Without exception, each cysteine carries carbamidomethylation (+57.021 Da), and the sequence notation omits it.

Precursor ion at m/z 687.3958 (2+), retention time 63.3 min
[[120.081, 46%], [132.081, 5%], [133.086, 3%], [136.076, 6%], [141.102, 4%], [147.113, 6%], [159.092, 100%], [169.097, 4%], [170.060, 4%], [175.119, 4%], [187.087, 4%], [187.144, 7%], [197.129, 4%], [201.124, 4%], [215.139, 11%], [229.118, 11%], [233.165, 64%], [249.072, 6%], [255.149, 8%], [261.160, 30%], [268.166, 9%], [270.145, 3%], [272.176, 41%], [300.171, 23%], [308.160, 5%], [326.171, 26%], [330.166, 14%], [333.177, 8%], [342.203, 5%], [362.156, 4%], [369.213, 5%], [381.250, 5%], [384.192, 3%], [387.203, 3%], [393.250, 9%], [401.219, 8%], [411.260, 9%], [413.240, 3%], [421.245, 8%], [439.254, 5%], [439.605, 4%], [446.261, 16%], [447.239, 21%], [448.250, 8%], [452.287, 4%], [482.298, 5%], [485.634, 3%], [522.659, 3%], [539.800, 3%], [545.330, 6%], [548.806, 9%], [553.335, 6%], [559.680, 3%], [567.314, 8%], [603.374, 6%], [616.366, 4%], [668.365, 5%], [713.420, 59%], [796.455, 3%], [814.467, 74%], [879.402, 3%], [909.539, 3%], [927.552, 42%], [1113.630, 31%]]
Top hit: FLWITPAVLADK (99%)
Modifications: none
Theoretical neutral mass: 1372.7755 Da
Error: +1.1 ppm
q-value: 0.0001
From protein: Ribonuclease 3 2 (rnc2, Q55637)
Location: 102-113
Species: Synechocystis sp.
Order taken from the database: F1-L2, A10-D11
Assignments:
  147.113 y1
  333.177 y3
  446.261 y4
  545.330 y5
  616.366 y6
  713.420 y7
  814.467 y8
  927.552 y9
  1113.630 y10
  261.160 b2
  447.239 b3
  300.171 y6-NH3(2+)
  796.455 y8-H2O
  909.539 y9-H2O
  548.806 y10-NH3(2+)
  233.165 a2
  141.102 int(PA-CO)
  169.097 int(PA)
  187.144 int(IT-CO)
  197.129 int(IT-H2O)
  215.139 int(IT)
  268.166 int(PAV)
  270.145 int(TPA)
  369.213 int(TPAV)
  381.250 int(PAVL)
  401.219 int(WIT)
  452.287 int(PAVLA)
  567.314 int(PAVLAD)
  120.081 F immonium
  159.092 W immonium

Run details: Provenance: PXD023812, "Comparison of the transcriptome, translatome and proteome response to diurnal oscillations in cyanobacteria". Sample: Synechocystis sp. PCC 6803 substr. GT-I. Bead-beating lysis in 8 M urea/TEAB, DTT/CAA reduction-alkylation, Lys-C then trypsin digestion, C18 Sep-Pak cleanup; nanoLC on 50 cm C18 column, 90 min gradient, Q Exactive HF data-dependent Top 8 acquisition. Sample conditions: strain: PCC 6803 substrain GT-I; material: cells; medium: BG-11; setting: turbidostat photobioreactor, artificial day-night light regime, 7% CO2. Digestion: trypsin. Fragment spectra were generated by HCD and measured on Q Exactive HF.